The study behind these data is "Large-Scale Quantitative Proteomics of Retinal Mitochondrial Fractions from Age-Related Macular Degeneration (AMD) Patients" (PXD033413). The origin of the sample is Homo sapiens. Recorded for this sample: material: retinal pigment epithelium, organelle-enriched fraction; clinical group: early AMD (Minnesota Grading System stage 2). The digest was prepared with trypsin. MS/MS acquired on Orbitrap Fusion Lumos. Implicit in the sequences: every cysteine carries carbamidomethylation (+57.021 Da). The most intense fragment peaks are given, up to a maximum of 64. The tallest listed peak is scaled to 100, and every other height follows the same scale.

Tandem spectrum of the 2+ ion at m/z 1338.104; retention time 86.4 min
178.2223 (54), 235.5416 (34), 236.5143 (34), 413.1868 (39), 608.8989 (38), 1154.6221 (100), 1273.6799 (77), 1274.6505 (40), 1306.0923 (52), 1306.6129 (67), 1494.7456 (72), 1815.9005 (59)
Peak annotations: 1154.6221 y10; 1494.7456 y13; 1815.9005 y16
Likeliest peptide: DDGNM(ox)PDVPSHPQDPQGPSLEWLK (toss-up)
Measured neutral mass: 2674.193 Da